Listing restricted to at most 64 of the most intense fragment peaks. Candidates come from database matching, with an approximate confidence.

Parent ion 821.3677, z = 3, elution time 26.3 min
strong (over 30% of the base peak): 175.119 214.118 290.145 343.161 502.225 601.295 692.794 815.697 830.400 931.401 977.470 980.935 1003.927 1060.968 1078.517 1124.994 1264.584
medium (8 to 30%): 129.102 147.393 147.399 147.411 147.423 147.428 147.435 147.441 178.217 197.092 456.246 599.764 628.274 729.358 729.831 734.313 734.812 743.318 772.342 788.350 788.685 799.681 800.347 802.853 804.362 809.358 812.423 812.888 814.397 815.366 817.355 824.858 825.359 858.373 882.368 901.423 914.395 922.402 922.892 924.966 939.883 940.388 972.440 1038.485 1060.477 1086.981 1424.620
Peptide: VNEIKDDSHC[+57.0215]GETFTQVPDDR
Reliability: 99%
PTMs: carbamidomethylation on C10
Elemental formula: C101H156N30O40S
Precursor error: -0.1 ppm
Share of listed intensity explained: 80%
Backbone bonds with an ion: 19 of 20
Precursor neutral mass: 2461.081 Da
Residues whose order the peaks leave open: P18-D19
Interpreted peaks: 175.119 [y1], 197.092 [b2-NH3], 214.118 [b2], 290.145 [y2], 343.161 [b3], 456.246 [b4], 502.225 [y4], 599.764 [b10^2], 601.295 [y5], 628.274 [b11^2], 692.794 [b12^2], 729.358 [y6], 734.313 [b13-H2O^2], 734.812 [b13-NH3^2], 743.318 [b13^2], 772.342 [y13-H2O^2], 788.350 [y20^3], 788.685 [y20^3 iso1], 814.397 [b7], 815.366 [parent-H2O^3], 815.697 [parent-NH3^3], 824.858 [y14^2], 825.359 [y14^2 iso1], 830.400 [y7], 858.373 [b15-H2O^2], 882.368 [y15^2], 901.423 [b8], 922.402 [b16-H2O^2], 922.892 [b16-NH3^2], 931.401 [b16^2], 939.883 [y16^2], 940.388 [y16^2 iso1], 977.470 [y8], 980.935 [b17^2], 1003.927 [y17^2], 1038.485 [b9], 1060.477 [y18^2], 1078.517 [y9], 1086.981 [b19^2], 1124.994 [y19^2], 1264.584 [y11], 1424.620 [y12]

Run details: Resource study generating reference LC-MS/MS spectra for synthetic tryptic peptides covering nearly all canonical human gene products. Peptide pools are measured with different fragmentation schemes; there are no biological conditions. Experimental condition: run type: standard. Peptide fragmentation: HCD. Material: synthetic peptides.